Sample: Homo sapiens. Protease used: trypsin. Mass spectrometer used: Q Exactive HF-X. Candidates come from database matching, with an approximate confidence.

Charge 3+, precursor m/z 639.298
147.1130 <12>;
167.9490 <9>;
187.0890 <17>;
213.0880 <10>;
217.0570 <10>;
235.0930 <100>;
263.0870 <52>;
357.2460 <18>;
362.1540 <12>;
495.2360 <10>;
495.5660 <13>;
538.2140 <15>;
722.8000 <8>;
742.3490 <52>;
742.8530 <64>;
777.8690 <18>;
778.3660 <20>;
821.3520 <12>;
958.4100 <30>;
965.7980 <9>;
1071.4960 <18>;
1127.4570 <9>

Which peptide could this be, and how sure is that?
C(mmts)IVAPDTVIHC(mmts)EGEPIK (prob. 0.99)

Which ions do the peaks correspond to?
ion	m/z
y1	147.1130
y3	357.2460
y7	821.3520
y8	958.4100
y9	1071.4960
y13^2+	742.3490
y14^2+	777.8690
b2	263.0870
b3	362.1540
a2	235.0930
int. PD	213.0880
y13^2+ 13C	742.8530
y14^2+ 13C	778.3660

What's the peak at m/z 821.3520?
Peak m/z 821.3520 -> y7: the last 7 residues (CEGEPIK), charge 1+.

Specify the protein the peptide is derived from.
Transitional endoplasmic reticulum ATPase (VCP, P55072), residues 174 to 190.

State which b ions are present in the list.
b2 and b3.